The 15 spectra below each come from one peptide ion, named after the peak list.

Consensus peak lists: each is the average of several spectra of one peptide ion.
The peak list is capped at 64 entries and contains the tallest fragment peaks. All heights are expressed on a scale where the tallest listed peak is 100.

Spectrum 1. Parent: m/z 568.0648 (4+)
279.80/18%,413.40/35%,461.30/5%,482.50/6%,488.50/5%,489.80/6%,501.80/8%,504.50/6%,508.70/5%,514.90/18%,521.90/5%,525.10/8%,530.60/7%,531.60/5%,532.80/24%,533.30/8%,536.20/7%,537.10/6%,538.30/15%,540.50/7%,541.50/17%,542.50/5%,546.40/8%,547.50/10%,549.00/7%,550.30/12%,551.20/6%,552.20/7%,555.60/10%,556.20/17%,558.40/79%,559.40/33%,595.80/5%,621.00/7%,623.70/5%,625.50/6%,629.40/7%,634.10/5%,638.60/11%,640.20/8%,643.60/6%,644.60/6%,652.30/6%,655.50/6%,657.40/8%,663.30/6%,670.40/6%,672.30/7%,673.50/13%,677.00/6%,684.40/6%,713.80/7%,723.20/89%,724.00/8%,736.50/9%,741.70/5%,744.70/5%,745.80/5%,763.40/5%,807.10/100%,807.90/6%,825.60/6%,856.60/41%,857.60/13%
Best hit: M(+15.99)LGAEKPPVHTPAVPAVPSQVK
Reliability: 90%
Not ruled out: none
Theoretical neutral mass: 2268.2300 Da
Share of listed intensity explained: 53%
Backbone bonds with an ion: 6 of 21
From protein: Vacuolar-sorting protein snf7 (snf7, Q9P7F7)
Peak labels:
807.10  b16++
723.20  b14++
558.40  y5
856.60  b17++
413.40  y8++
559.40  y5 M+1
514.90  b15+++
279.80  y5++
673.50  b13++
657.40  y6
825.60  y8
461.30  y4

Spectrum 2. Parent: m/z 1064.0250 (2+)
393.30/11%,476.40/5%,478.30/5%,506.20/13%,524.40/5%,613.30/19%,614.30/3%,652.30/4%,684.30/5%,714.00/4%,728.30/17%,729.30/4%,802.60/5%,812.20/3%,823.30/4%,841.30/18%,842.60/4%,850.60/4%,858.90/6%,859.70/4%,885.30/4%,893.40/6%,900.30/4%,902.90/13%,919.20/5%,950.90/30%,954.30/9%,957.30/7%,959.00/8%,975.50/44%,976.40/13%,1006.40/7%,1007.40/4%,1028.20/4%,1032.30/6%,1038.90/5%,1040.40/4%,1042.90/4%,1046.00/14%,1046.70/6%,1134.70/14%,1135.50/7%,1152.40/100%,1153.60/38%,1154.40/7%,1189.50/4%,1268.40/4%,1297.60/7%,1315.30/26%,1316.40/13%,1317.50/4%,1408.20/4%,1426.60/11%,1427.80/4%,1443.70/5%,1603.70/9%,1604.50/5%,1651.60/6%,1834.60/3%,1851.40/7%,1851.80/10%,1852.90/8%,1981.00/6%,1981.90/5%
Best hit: Q(-17.03)VLSLC(+57.02)QYPTLLDHAEEK
Reliability: 99%
Not ruled out: none
Theoretical neutral mass: 2126.0354 Da
Share of listed intensity explained: 71%
Backbone bonds with an ion: 14 of 17
From protein: Putative alanine aminotransferase (alt1, Q10334)
Peak labels:
1152.40  y10
975.50  b8
1153.60  y10 M+1
1315.30  y11
613.30  y5
841.30  y7
728.30  y6
902.90  y15++
976.40  b8 M+1
506.20  b5-H2O
1316.40  y11 M+1
1426.60  y12-NH3
393.30  b4-H2O
1851.80  b16
954.30  y8
1603.70  y13
1852.90  b16 M+1
959.00  y16++
957.30  b8-H2O
1297.60  y11-H2O
1651.60  b14
858.90  y14++
1981.00  b17
1604.50  y13 M+1
684.30  b6
1981.90  b17 M+1
524.40  b5
1443.70  y12
1268.40  b11-H2O
729.30  y6 M+1
823.30  y7-H2O
614.30  y5 M+1
812.20  b7

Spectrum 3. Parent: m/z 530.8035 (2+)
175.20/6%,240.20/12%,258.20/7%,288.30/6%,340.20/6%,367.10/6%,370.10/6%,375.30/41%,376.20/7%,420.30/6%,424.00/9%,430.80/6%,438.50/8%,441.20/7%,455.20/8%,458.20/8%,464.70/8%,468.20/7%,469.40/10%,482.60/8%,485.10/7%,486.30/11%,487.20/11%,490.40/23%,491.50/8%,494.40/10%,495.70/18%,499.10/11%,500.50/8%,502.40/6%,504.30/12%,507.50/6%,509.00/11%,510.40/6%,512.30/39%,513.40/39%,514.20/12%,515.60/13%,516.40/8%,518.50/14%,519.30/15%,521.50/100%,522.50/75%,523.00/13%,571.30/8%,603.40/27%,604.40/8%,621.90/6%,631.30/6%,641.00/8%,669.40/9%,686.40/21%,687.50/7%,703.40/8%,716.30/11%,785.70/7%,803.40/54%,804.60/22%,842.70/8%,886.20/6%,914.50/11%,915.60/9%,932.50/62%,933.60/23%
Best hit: KESILDLSR
Reliability: 99%
Not ruled out: none
Theoretical neutral mass: 1059.5924 Da
Share of listed intensity explained: 48%
Backbone bonds with an ion: 6 of 8
From protein: LSM complex subunit lsm7 (lsm7, O74499)
Peak labels:
521.50  precursor-H2O++
932.50  y8
803.40  y7
375.30  y3
603.40  y5
933.60  y8 M+1
490.40  y4
804.60  y7 M+1
686.40  b6
240.20  b2-H2O
914.50  y8-H2O
669.40  b6-NH3
604.40  y5 M+1
491.50  y4 M+1
571.30  b5
458.20  b4
376.20  y3 M+1
687.50  b6 M+1
258.20  b2
441.20  b4-NH3
175.20  y1

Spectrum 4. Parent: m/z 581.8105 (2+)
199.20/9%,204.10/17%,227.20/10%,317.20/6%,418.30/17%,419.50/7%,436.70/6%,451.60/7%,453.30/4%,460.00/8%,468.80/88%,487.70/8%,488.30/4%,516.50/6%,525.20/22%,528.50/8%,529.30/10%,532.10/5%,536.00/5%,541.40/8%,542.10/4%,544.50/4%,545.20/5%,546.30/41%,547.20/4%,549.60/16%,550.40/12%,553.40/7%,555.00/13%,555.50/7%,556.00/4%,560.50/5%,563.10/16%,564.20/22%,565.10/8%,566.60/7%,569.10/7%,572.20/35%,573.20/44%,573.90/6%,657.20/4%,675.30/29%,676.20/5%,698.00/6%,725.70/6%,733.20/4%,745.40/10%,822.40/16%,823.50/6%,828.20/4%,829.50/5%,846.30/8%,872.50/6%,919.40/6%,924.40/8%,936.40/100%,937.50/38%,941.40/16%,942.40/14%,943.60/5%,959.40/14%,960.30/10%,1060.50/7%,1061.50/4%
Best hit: LLNM(+15.99)EQTIGK
Reliability: 99%
Not ruled out: none
Theoretical neutral mass: 1161.6064 Da
Share of listed intensity explained: 62%
Backbone bonds with an ion: 8 of 9
From protein: Heat shock protein 78, mitochondrial (hsp78, O74402)
Peak labels:
936.40  y8
468.80  y8++
573.20  precursor-H2O++
546.30  y5
937.50  y8 M+1
675.30  y6
525.20  y9++
418.30  y4
204.10  y2
822.40  y7
941.40  b8-H2O
959.40  b8
529.30  y5-NH3
960.30  b8 M+1
745.40  b6
227.20  b2
199.20  a2
846.30  b7
317.20  y3
823.50  y7 M+1
919.40  y8-NH3
676.20  y6 M+1
488.30  b4
547.20  y5 M+1

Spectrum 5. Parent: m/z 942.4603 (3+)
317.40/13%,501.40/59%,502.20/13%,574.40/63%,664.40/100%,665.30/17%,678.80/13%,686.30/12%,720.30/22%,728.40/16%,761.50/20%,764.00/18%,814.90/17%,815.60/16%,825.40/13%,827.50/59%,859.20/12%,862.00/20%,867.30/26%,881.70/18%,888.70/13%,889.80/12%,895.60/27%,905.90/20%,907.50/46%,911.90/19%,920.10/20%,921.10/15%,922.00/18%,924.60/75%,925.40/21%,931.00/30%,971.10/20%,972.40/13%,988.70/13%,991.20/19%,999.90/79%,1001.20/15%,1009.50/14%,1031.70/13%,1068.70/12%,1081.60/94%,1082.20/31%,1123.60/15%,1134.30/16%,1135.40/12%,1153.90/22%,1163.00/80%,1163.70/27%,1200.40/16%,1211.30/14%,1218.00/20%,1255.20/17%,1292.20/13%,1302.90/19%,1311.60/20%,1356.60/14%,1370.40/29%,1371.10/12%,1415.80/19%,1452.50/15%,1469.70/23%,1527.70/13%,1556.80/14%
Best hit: LDTNPLNESTDAVVGC(+57.02)AQLYYPSLGK
Reliability: 90%
Not ruled out: none
Theoretical neutral mass: 2824.3589 Da
Share of listed intensity explained: 41%
Backbone bonds with an ion: 9 of 25
From protein: Nucleoporin nup82 (nup82, Q9P382)
Peak labels:
664.40  y6
1081.60  b20++
1163.00  b21++
999.90  b19++
827.50  y7
501.40  y5
1469.70  b14
1311.60  b24++
862.00  y16-H2O++
991.20  b19-H2O++
764.00  b15++
1255.20  b23++
665.30  y6 M+1
728.40  y13++
1356.60  y12 or y25++
502.20  y5 M+1
1068.70  y9

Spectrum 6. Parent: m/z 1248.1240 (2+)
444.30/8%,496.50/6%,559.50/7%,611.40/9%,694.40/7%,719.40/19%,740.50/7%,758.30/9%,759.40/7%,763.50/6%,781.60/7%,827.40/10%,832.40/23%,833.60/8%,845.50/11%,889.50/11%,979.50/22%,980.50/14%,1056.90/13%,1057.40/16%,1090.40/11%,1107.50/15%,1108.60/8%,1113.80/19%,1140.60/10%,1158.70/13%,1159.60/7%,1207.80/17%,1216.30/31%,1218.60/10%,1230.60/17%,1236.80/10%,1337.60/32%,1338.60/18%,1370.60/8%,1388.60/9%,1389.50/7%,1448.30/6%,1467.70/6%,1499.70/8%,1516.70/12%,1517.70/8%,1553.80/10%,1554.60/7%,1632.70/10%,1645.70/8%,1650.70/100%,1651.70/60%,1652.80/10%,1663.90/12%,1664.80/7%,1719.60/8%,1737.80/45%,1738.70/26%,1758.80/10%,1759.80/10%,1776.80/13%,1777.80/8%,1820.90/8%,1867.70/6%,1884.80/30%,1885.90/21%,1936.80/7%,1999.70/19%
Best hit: LGVLLDM(+15.99)SPSETEQFLC(+57.02)DLIAK
Reliability: 99%
Not ruled out: none
Theoretical neutral mass: 2494.2335 Da
Share of listed intensity explained: 74%
Backbone bonds with an ion: 14 of 21
Peak labels:
1650.70  y14
1651.70  y14 M+1
1737.80  y15
1337.60  y11
1884.80  y16
1738.70  y15 M+1
832.40  y7
979.50  y8
1885.90  y16 M+1
719.40  y6
1999.70  y17
1113.80  y19++
1338.60  y11 M+1
1057.40  y18++
1107.50  y9
980.50  y8 M+1
1776.80  b16
1516.70  b14
845.50  b8
827.40  b8-H2O
1553.80  y13
1632.70  y14-H2O
1140.60  b11-H2O
1758.80  b16-H2O
1218.60  y10-H2O
1388.60  b13
758.30  b7
611.40  b6
1777.80  b16 M+1
833.60  y7 M+1
1108.60  y9 M+1
1645.70  b15-H2O
1517.70  b14 M+1
444.30  y4
1370.60  b13-H2O
1499.70  b14-NH3
740.50  b7-H2O
1389.50  b13 M+1
1936.80  b17
1867.70  y16-NH3

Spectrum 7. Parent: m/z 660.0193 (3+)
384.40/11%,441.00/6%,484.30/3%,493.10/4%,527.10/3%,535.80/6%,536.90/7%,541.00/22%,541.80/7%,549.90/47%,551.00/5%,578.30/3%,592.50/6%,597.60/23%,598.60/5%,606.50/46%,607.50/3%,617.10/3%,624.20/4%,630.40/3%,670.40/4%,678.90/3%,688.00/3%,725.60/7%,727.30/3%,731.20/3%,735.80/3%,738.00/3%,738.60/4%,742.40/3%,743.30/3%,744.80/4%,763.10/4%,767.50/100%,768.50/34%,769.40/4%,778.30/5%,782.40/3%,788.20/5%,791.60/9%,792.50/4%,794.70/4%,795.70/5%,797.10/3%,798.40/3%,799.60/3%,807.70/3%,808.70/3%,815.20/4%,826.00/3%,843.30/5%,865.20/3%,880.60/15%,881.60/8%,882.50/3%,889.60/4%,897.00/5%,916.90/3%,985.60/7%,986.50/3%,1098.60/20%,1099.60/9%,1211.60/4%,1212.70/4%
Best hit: NTGVHFSELLIPYNVFK
Reliability: 99%
Not ruled out: none
Theoretical neutral mass: 1977.0360 Da
Share of listed intensity explained: 65%
Backbone bonds with an ion: 5 of 16
From protein: Glutathione-independent glyoxalase hsp3102 (hsp3102, Q09675)
Peak labels:
767.50  y6
549.90  b10++
606.50  b11++
768.50  y6 M+1
597.60  b11-H2O++
541.00  b10-H2O++
1098.60  b10
880.60  y7
384.40  y6++
1099.60  b10 M+1
881.60  y7 M+1
985.60  b9
670.40  y5
1211.60  b11
986.50  b9 M+1
743.30  b7

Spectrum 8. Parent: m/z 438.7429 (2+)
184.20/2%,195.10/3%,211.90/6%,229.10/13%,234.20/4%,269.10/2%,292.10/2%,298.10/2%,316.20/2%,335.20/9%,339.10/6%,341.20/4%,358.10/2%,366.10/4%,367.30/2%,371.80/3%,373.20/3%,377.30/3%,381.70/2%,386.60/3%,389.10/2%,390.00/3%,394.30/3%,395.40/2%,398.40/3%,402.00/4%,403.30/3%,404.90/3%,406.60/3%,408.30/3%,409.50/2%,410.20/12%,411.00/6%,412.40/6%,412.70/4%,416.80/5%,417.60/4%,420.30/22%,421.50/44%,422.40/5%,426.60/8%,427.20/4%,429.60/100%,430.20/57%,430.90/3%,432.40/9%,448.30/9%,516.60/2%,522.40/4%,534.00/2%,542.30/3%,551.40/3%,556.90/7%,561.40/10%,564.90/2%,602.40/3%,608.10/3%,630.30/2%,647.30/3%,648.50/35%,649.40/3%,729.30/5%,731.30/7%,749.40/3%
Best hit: NNSILTSK
Reliability: 99%
Not ruled out: none
Theoretical neutral mass: 875.4712 Da
Share of listed intensity explained: 38%
Backbone bonds with an ion: 5 of 7
From protein: Protein cms1 (cms1, O94465)
Peak labels:
429.60  precursor-H2O++
648.50  y6
229.10  b2
561.40  y5
335.20  y3
448.30  y4
234.20  y2
542.30  b5
649.40  y6 M+1
316.20  b3
298.10  b3-H2O

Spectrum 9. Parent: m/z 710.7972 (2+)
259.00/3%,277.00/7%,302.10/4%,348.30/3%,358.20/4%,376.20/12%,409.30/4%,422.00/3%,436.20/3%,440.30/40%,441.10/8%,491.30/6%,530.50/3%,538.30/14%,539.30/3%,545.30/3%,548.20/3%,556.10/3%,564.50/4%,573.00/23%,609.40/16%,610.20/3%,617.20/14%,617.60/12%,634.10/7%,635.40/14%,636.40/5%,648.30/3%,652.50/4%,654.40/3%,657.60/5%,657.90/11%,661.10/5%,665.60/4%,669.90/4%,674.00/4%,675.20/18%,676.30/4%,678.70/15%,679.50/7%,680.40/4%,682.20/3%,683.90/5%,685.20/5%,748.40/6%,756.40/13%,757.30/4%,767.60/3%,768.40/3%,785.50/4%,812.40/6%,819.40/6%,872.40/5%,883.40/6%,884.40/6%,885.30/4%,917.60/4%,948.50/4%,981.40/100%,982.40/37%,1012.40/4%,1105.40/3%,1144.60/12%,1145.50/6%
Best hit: M(+15.99)EYPQFAEM(+15.99)SR
Reliability: 99%
Not ruled out: none
Theoretical neutral mass: 1419.5799 Da
Share of listed intensity explained: 54%
Backbone bonds with an ion: 6 of 10
From protein: Ubiquitin carboxyl-terminal hydrolase 6 (ubp6, Q92353)
Peak labels:
981.40  y8
440.30  b3
982.40  y8 M+1
573.00  y9++
609.40  y5
538.30  y4
756.40  y6
1144.60  y9
441.10  b3 M+1
883.40  b7
812.40  b6
1145.50  y9 M+1
491.30  y8++
409.30  y3
1012.40  b8
757.30  y6 M+1
648.30  b5-NH3
539.30  y4 M+1

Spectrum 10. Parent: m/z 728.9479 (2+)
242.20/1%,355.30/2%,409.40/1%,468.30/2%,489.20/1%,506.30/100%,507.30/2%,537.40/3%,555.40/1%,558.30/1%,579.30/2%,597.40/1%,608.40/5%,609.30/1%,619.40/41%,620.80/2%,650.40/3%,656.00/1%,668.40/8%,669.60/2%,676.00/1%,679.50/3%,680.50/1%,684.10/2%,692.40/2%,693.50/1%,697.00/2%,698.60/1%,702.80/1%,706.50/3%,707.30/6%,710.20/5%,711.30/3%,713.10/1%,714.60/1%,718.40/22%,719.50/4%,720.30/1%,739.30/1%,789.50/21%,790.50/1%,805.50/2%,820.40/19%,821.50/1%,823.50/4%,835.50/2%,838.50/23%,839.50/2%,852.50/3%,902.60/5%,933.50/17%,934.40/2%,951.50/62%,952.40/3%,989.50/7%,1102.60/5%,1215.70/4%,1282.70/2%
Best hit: IQILSLAVLPAYR
Reliability: 99%
Not ruled out: none
Theoretical neutral mass: 1455.8813 Da
Share of listed intensity explained: 84%
Backbone bonds with an ion: 8 of 12
From protein: Uncharacterized N-acetyltransferase C663.13c (SPCC663.13c, O74519)
Peak labels:
506.30  y4
951.50  b9
619.40  y5
838.50  b8
718.40  y6
789.50  y7
820.40  b8-H2O
933.50  b9-H2O
668.40  b6
989.50  y9
608.40  y11++
902.60  y8
1215.70  y11
719.50  y6 M+1
952.40  b9 M+1
650.40  b6-H2O
537.40  b5-H2O
1282.70  b12
507.30  y4 M+1
839.50  b8 M+1
669.60  b6 M+1
934.40  b9-H2O M+1
790.50  y7 M+1

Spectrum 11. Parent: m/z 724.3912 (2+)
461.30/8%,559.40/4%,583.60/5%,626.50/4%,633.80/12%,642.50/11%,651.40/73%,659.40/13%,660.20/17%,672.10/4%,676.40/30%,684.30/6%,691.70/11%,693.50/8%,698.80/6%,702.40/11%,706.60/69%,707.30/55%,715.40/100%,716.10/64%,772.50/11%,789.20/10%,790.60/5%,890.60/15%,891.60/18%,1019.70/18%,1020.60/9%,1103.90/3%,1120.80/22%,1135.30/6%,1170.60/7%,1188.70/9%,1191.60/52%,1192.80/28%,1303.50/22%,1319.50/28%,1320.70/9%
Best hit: KQATETINTTVNK
Reliability: 99%
Not ruled out: none
Theoretical neutral mass: 1446.7678 Da
Share of listed intensity explained: 52%
Backbone bonds with an ion: 8 of 12
From protein: Reticulon-like protein 1 (rtn1, P53694)
Peak labels:
715.40  precursor-H2O++
651.40  b12++ or y12-H2O++
1191.60  y11
676.40  y6
1319.50  y12
1120.80  y10
1019.70  y9
890.60  y8
659.40  b6
772.50  b7
642.50  b6-NH3 or b12-H2O++
1320.70  y12 M+1
1020.60  y9 M+1
461.30  y4
1170.60  b11-NH3

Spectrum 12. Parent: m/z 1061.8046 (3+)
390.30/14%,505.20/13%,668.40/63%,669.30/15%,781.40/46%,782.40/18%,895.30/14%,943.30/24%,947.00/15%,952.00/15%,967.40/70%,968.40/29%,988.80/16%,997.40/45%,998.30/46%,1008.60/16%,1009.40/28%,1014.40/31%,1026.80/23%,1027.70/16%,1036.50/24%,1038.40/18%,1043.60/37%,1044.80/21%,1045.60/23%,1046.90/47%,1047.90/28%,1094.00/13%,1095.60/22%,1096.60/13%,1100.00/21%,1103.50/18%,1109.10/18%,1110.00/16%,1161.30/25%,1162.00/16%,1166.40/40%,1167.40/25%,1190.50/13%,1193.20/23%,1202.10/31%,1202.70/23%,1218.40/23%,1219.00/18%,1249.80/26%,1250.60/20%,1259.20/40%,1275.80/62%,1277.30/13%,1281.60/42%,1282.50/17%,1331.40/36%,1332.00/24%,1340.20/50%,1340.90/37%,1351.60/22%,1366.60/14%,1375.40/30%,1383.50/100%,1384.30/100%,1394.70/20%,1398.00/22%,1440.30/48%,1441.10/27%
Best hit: SGC(+57.02)LSENDDIVTM(+15.99)HDVLDAQWIYDNTR
Reliability: 99%
Not ruled out: none
Theoretical neutral mass: 3182.3921 Da
Share of listed intensity explained: 58%
Backbone bonds with an ion: 17 of 26
From protein: H/ACA ribonucleoprotein complex subunit cbf5 (cbf5, O14007)
Peak labels:
1383.50  y23++
967.40  y7
668.40  y5
1275.80  y21++
1340.20  y22++ or b23++
1440.30  y24++
1046.90  y17++
781.40  y6
997.40  y16++
1281.60  y10
1166.40  y9
1202.10  b21++
968.40  y7 M+1
1009.40  b18++
1249.80  b22-H2O++
1167.40  y9 M+1
1161.30  y19++
1193.20  b21-H2O++
1398.00  b24++
1095.60  y8
1100.00  b20-H2O++
1394.70  y11
1109.10  b20++
1219.00  y20++
1103.50  y18++
782.40  y6 M+1
1282.50  y10 M+1
947.00  y15++
669.30  y5 M+1
952.00  b17++
390.30  y3
895.30  b16++
1096.60  y8 M+1
505.20  y4 or b5
1190.50  b11

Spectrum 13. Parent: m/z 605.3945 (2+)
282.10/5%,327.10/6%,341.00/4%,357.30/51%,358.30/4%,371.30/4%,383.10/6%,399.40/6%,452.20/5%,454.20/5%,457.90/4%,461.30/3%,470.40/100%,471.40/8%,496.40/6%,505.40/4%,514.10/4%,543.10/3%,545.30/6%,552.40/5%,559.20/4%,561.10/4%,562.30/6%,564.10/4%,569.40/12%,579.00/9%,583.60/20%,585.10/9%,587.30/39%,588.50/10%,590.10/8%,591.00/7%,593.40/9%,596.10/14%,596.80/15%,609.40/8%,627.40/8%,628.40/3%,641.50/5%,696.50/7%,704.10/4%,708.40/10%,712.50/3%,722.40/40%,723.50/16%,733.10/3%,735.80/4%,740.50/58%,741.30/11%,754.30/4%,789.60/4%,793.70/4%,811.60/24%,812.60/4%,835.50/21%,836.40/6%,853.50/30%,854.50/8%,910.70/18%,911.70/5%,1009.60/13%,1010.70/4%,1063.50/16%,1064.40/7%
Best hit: LSVVDLLLPIK
Reliability: 99%
Not ruled out: none
Theoretical neutral mass: 1208.7744 Da
Share of listed intensity explained: 63%
Backbone bonds with an ion: 7 of 10
From protein: SAGA complex/NuA4 acetyltransferase complex subunit Tra1 (tra1, Q9HFE8)
Peak labels:
470.40  y4
740.50  b7
357.30  y3
722.40  b7-H2O
853.50  b8
811.60  y7
835.50  b8-H2O
583.60  y5
910.70  y8
723.50  b7-H2O M+1
1009.60  y9
854.50  b8 M+1
627.40  b6
609.40  b6-H2O
471.40  y4 M+1
696.50  y6
836.40  b8-H2O M+1
399.40  b4
911.70  y8 M+1
1010.70  y9 M+1
812.60  y7 M+1
505.40  y9++
371.30  a4
358.30  y3 M+1
628.40  b6 M+1
712.50  a7

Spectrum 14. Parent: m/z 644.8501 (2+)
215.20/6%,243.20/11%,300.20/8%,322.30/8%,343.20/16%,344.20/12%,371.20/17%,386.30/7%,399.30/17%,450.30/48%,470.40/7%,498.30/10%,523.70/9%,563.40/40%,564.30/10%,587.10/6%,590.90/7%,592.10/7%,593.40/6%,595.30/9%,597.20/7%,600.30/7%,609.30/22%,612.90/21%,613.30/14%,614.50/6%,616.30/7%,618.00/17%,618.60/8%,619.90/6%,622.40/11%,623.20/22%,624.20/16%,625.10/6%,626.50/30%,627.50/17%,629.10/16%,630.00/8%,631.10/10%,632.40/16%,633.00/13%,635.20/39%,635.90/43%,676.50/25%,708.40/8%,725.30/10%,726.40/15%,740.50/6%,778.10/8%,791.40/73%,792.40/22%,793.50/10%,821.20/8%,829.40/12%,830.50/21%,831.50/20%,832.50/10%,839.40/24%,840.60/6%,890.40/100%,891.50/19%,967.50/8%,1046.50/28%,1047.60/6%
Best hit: LEGVVDLIQM(+15.99)R
Reliability: 99%
Not ruled out: none
Theoretical neutral mass: 1287.6857 Da
Share of listed intensity explained: 55%
Backbone bonds with an ion: 8 of 10
From protein: Elongation factor G, mitochondrial (mef1, Q9USZ1)
Peak labels:
890.40  y7
791.40  y6
450.30  y3
635.90  precursor-H2O++
563.40  y4
1046.50  y9
676.50  y5
839.40  b8
792.40  y6 M+1
891.50  y7 M+1
399.30  b4
371.20  a4
726.40  b7
613.30  b6
243.20  b2
564.30  y4 M+1
498.30  b5
595.30  b6-H2O
708.40  b7-H2O
300.20  b3
322.30  y2
967.50  b9
470.40  a5
1047.60  y9 M+1
215.20  a2
840.60  b8 M+1

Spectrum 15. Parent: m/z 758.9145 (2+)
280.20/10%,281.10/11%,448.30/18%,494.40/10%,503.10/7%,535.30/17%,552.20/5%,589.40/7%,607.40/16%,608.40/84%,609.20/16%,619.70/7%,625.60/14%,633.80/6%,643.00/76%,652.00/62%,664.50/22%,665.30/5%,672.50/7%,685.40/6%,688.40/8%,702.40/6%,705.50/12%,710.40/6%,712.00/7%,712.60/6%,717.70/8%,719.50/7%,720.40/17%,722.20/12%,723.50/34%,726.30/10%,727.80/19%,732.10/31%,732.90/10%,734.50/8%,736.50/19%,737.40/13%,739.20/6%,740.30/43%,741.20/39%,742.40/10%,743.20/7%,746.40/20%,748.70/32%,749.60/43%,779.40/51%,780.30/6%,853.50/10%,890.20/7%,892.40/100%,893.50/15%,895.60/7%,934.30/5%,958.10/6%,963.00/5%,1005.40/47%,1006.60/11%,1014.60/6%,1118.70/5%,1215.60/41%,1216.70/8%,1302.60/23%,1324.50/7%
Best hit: LTSPLILDESSSVR
Reliability: 99%
Not ruled out: none
Theoretical neutral mass: 1515.8144 Da
Share of listed intensity explained: 53%
Backbone bonds with an ion: 10 of 13
From protein: Pre-rRNA-processing protein ipi1 (ipi1, O94718)
Peak labels:
892.40  y8
608.40  y11++
652.00  y12++
779.40  y7
1005.40  y9
749.60  precursor-H2O++
1215.60  y11
1302.60  y12
664.50  y6
448.30  y4
720.40  b7-H2O
535.30  y5
607.40  b6-H2O
893.50  y8 M+1
625.60  b6
1006.60  y9 M+1
853.50  b8
494.40  b5-H2O
1216.70  y11 M+1
780.30  y7 M+1
710.40  a7
702.40  y13++
1118.70  y10

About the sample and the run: The sample was taken from Schizosaccharomyces pombe. For these spectra the fragmentation method was CID. Fragment tolerance: 0.5 m/z.